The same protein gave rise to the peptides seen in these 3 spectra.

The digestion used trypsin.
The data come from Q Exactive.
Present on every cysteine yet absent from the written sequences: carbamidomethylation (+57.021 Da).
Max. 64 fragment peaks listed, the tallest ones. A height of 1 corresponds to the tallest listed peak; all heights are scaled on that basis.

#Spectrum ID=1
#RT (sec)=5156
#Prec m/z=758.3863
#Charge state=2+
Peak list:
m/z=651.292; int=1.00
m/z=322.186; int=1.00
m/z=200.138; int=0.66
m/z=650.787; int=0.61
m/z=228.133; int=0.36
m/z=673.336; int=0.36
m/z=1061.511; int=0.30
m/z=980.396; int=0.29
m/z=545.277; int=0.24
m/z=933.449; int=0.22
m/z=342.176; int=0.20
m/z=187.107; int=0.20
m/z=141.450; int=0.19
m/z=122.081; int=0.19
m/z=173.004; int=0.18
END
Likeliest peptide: NLNLQM[Oxidation]IQGQNAR [99%]
Ions assigned:
m/z 200.138: a2
m/z 228.133: b2
m/z 342.176: b3
m/z 545.277: y5
m/z 673.336: y6
m/z 933.449: y8
m/z 1061.511: y9

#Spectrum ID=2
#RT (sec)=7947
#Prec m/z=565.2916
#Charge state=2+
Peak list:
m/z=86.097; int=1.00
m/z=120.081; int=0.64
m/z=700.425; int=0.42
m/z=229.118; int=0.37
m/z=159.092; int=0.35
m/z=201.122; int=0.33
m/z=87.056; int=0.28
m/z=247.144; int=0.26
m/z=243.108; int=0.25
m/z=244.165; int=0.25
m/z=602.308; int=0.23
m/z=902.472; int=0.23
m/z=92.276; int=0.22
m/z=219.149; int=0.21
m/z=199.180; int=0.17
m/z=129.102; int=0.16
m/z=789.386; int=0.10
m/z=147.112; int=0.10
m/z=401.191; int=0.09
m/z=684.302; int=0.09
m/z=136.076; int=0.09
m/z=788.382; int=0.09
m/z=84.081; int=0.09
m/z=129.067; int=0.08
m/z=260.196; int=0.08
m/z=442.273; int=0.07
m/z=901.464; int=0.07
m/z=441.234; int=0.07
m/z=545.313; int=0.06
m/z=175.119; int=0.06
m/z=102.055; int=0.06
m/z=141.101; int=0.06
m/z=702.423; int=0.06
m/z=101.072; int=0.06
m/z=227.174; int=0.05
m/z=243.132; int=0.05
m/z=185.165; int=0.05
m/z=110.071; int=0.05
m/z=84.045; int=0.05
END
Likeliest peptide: VELWCGPIR [99%]
Ions assigned:
m/z 84.045: E-H2O immonium
m/z 86.097: L/I immonium
m/z 102.055: E immonium
m/z 159.092: W immonium
m/z 175.119: y1
m/z 201.122: a2
m/z 229.118: b2
m/z 442.273: y4
m/z 602.308: y5
m/z 788.382: y6
m/z 901.464: y7

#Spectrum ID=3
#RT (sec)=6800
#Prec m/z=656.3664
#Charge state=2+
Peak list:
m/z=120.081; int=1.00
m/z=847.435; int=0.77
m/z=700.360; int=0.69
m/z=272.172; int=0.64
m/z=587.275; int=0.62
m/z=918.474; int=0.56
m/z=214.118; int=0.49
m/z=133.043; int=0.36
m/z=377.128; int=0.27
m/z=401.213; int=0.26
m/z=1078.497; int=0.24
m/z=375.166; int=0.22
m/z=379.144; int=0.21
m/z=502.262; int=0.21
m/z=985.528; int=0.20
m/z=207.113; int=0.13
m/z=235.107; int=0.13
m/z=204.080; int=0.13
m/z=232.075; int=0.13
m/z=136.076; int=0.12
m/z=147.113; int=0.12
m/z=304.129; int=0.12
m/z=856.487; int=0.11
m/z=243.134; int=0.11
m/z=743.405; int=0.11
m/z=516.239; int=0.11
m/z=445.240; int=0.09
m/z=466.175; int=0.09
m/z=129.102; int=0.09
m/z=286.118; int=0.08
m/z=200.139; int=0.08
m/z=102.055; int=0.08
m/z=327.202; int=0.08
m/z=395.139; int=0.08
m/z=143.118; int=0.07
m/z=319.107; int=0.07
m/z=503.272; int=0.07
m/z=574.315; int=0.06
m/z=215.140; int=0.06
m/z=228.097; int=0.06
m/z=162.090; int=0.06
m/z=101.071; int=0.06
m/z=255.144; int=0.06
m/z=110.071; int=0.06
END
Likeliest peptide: VNIELLQGPNSK [99%]
Ions assigned:
m/z 101.071: Q immonium
m/z 102.055: E immonium
m/z 129.102: y1-H2O
m/z 147.113: y1
m/z 214.118: b2
m/z 327.202: b3
m/z 445.240: y4
m/z 502.262: y5
m/z 743.405: y7
m/z 856.487: y8
m/z 985.528: y9
Looks chimeric with: FSCAFIADEPR, charge 2, m/z 656.80; its peaks: b2 235.107, y2 272.172, b3 395.139, y3 401.213, b4 466.175, y4 516.239, y5 587.275, y6 700.360, y7 847.435, y9 1078.497

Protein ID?
Uncharacterized protein (THAPSDRAFT_3883, B8BW83, Thalassiosira pseudonana).

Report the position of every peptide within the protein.
NLNLQMIQGQNAR (85-97), VELWCGPIR (124-132), VNIELLQGPNSK (243-254).

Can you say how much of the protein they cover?
Covered residues: 34/367 (9%).